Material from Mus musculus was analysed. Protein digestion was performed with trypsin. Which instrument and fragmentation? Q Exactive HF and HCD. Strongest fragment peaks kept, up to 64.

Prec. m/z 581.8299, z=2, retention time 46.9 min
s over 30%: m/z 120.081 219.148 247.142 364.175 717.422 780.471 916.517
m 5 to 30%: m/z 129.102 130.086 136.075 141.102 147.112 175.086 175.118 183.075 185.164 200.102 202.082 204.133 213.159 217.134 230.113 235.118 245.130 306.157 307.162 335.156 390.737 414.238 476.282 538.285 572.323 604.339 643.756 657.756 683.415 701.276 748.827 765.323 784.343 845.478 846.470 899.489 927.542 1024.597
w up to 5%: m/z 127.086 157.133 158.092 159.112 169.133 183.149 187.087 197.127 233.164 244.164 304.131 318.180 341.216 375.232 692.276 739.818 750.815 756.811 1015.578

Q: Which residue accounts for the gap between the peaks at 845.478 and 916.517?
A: Here the gap is 71.039, a match for alanine (A) with its residue mass of 71.037.

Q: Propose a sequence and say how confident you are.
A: FVAQLQTSIR 99%

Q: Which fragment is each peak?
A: 175.118 is y(1), 375.232 is y(3), 476.282 is y(4), 604.339 is y(5), 717.422 is y(6), 845.478 is y(7), 916.517 is y(8), 1015.578 is y(9), 247.142 is b(2), 318.180 is b(3), 158.092 is y(1)-NH3, 414.238 is y(7)-H2O^2, 899.489 is y(8)-NH3, 219.148 is a(2), 200.102 is int(AQ), 230.113 is int(QT), 120.081 is imm(F)

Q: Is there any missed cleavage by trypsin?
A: Missed sites: 0.

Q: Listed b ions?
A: b2 and b3.